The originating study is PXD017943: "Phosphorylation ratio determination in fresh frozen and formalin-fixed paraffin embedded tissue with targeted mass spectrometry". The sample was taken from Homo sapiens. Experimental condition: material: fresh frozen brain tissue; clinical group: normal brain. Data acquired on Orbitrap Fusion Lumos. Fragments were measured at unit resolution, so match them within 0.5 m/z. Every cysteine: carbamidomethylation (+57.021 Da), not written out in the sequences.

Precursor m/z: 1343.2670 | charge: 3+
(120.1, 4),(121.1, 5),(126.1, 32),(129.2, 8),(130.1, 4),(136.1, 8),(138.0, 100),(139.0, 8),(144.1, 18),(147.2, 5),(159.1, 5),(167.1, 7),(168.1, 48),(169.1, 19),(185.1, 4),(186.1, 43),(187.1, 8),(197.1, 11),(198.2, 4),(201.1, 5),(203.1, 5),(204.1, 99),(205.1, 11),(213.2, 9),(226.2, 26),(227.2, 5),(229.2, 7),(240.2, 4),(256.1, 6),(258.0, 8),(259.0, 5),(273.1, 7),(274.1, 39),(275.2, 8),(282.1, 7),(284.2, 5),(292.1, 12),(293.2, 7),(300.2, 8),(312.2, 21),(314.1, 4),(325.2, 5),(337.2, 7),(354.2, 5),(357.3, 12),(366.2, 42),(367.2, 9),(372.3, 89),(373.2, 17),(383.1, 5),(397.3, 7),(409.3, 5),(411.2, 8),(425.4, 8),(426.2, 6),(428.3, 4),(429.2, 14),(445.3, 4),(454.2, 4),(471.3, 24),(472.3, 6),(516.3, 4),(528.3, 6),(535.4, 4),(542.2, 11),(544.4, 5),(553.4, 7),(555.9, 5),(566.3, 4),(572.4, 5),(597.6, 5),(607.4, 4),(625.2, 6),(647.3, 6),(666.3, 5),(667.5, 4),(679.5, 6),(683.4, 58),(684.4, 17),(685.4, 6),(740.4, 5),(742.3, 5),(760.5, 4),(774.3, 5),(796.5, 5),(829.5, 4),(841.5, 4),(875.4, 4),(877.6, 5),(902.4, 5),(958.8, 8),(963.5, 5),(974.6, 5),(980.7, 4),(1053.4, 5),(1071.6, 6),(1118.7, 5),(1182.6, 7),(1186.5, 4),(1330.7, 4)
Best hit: VEQPVPDHSELVEDSSPDSEPVDLFSDDS[Phospho]IPDVPQK
Confidence: 0.70
Runners-up: VEQPVPDHSELVEDSSPDSEPVDLFS[Phospho]DDSIPDVPQK, probability 0.20
Neutral mass: 4026.779 Da
Assignments under the best match: y1+ = 147.2, y2++ = 138.0, y3+ = 372.3, y4+ = 471.3, y6+ = 683.4, y7+ = 796.5, y8+ = 963.5, b2+ = 229.2, b3+ = 357.3, b4+ = 454.2, b5+ = 553.4, b8+ = 902.4, b12+ = 1330.7, y2-NH3+ = 258.0, y11-H3PO4+ = 1182.6, a2+ = 201.1, Imm-F = 120.1, y3+ isotope = 373.2, y4+ isotope = 472.3, y6+ isotope = 684.4